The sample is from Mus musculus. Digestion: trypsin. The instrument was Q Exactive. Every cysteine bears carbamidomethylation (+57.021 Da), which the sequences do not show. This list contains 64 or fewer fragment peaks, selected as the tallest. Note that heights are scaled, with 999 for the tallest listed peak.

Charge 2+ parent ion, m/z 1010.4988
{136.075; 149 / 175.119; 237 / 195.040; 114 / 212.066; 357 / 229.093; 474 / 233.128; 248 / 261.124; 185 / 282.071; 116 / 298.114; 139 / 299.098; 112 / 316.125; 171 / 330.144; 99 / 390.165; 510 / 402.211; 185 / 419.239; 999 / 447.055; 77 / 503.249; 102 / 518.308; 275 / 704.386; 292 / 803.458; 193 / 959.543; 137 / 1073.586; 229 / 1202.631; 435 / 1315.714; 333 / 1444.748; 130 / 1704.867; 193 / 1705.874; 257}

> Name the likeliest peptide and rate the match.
{"NNSPYEIENGVVWVPFR": "confident, 99%"}

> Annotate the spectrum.
y1 175.119 | y3 419.239 | y4 518.308 | y5 704.386 | y6 803.458 | y8 959.543 | y9 1073.586 | y10 1202.631 | y11 1315.714 | y12 1444.748 | y14 1704.867 | b2 229.093 | b3 316.125 | y3-NH3 402.211 | b2-NH3 212.066 | b3-H2O 298.114 | b3-NH3 299.098 | internal PY-CO 233.128 | internal PY 261.124 | internal PYE 390.165 | internal PYEI 503.249 | immonium Y 136.075 | y14 13C 1705.874

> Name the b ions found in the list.
b2 and b3.

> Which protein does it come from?
Fibrinogen alpha chain (Fga, E9PV24), residues 754 to 770.